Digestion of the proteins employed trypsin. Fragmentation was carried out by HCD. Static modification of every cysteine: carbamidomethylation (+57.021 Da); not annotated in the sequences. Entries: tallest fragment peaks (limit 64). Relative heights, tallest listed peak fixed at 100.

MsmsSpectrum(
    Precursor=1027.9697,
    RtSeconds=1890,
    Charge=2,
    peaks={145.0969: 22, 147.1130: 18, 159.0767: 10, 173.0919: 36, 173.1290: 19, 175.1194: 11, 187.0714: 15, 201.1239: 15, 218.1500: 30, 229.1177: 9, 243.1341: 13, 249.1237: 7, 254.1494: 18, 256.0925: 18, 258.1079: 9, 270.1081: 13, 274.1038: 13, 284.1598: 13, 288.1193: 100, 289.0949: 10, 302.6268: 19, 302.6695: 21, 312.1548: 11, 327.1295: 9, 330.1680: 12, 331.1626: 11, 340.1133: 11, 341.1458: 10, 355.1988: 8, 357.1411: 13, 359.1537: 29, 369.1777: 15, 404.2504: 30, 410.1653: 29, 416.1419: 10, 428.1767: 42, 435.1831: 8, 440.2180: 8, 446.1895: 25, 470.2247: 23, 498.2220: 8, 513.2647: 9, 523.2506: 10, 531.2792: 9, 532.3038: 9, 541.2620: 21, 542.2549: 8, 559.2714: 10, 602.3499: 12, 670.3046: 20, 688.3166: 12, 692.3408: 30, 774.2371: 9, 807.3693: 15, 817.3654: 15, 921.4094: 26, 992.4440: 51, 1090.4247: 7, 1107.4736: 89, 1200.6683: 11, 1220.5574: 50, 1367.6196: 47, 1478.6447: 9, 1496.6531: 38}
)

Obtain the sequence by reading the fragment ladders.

Precursor neutral mass is 2053.925 Da (m/z 1027.9697, charge state 2+).

y series from the C-terminal end, starting value H2O + H+ (19.018):
y1 147.1130: +128.0952 = K
y2 218.1500: +71.0370 = A
y4 404.2504: +186.1004 = a gap (could be S + V, in either order)
y5 532.3038: +128.0534 = Q
y6 692.3408: +160.0370 = C(+57.02)
y7 807.3693: +115.0285 = D
y8 921.4094: +114.0401 = N
y9 992.4440: +71.0346 = A
y10 1107.4736: +115.0296 = D
y11 1220.5574: +113.0838 = L/I
y12 1367.6196: +147.0622 = F
y13 1496.6531: +129.0335 = E
The gap from the last y ion to the whole peptide (MH+) is 558.28, which corresponds to a gap of unknown composition

b-ion ladder, read starting at the N-terminus, from a single proton (1.007):
b2 173.0919: +172.0846 = a gap (could be A + T, in either order)
b3 288.1193: +115.0274 = D
b4 359.1537: +71.0344 = A
b5 446.1895: +87.0358 = S
b6 559.2714: +113.0819 = L/I
b7 688.3166: +129.0452 = E

Reading, N- to C-terminus: [gap 172.0846]DASLEFLDANDCQ[gap 186.1004]AK (unresolved stretches are given as masses). Mass does not tell L from I, so L stands for either.

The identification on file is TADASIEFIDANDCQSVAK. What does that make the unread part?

TA weighs 172.085, for the gap of 172.0846.
SV weighs 186.100, for the gap of 186.1004.
Total: 2053.926 Da calculated, 2053.925 Da from the precursor.

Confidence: 0.99
Peak annotations:
145.10 → a2
147.11 → y1
159.08 → int. AS
173.09 → b2
187.07 → int. AD
201.12 → y2-NH3
218.15 → y2
229.12 → int. ID
243.13 → int. IE
256.09 → int. DAS-H2O
258.11 → int. ADA
270.11 → b3-H2O
274.10 → int. DAS
288.12 → b3
289.09 → int. CQ
312.15 → int. SIE-H2O
330.17 → int. SIE
331.16 → a4
341.15 → b4-H2O
359.15 → b4
404.25 → y4
416.14 → int. DAND
428.18 → b5-H2O
446.19 → b5
531.28 → a6
532.30 → y5
541.26 → b6-H2O
559.27 → b6
670.30 → b7-H2O
688.32 → b7
692.34 → y6
807.37 → y7
817.37 → b8-H2O
921.41 → y8
992.44 → y9
1107.47 → y10
1220.56 → y11
1367.62 → y12
1478.64 → y13-H2O
1496.65 → y13